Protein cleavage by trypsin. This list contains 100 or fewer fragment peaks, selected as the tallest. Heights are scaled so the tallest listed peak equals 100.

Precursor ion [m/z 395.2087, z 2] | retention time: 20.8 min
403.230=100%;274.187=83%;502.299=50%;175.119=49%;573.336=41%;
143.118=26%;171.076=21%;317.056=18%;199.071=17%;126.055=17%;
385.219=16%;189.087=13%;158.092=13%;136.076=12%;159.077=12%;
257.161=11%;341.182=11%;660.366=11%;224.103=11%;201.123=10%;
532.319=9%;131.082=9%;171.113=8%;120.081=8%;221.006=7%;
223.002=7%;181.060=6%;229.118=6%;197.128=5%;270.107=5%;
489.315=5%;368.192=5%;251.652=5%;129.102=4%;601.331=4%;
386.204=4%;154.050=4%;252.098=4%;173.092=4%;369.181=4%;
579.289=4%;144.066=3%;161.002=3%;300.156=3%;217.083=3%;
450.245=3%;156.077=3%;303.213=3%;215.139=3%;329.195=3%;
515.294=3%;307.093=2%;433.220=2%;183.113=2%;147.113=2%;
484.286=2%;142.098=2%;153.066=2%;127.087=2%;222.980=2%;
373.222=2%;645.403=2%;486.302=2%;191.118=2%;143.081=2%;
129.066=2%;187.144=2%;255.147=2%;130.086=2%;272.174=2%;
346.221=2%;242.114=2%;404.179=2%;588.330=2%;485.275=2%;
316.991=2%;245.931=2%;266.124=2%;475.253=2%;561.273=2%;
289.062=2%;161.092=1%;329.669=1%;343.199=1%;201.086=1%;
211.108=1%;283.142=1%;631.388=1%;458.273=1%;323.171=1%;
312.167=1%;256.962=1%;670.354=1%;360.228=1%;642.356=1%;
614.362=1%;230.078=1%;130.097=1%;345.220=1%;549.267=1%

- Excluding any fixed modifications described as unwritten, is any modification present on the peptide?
  No modifications to list.

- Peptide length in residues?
  It has 7 residues.

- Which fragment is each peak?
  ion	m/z
y1	175.119
y2	274.187
y3	403.230
y4	502.299
y4++	251.652
y5	573.336
y6	660.366
b2	217.083
y1-NH3	158.092
y2-NH3	257.161
y3-H2O	385.219
y4-H2O	484.286
y4-NH3	485.275
y6-H2O	642.356
b2-H2O	199.071
b3-H2O	270.107
b4-H2O	369.181
a2	189.087
precursor-H2O++	386.204
internal-SA-CO	131.082
internal-AV-CO	143.118
internal-SA	159.077
internal-AV	171.113
internal-VE-CO	201.123
internal-VE-H2O	211.108
internal-VE	229.118
internal-AVE	300.156

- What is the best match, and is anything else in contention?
  * ESAVEVR (prob. 0.99)